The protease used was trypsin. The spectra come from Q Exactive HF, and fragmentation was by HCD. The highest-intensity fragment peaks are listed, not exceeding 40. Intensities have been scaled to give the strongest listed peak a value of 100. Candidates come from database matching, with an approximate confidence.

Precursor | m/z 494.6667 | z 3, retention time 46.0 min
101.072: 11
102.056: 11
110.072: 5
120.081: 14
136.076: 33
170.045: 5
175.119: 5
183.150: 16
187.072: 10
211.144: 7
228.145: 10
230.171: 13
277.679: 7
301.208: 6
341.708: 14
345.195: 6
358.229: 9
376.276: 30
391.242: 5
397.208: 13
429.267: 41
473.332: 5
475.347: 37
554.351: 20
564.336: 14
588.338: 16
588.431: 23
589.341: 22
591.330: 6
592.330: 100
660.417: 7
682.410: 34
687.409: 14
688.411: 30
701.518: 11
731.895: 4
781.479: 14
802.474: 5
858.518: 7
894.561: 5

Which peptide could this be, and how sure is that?
[+229.1629]-AGPVQVLIVK[+229.1629] (prob. 99%)

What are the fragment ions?
101.072 = immonium Q | 230.171 = tag ion | 301.208 = b1 | 358.229 = b2 | 376.276 = y1 | 475.347 = y2 | 554.351 = b4 | 588.431 = y3 | 682.410 = b5 | 701.518 = y4 | 781.479 = b6 | 894.561 = b7

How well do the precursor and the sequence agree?
We calculate m/z 494.6655, so the error is +2.4 ppm.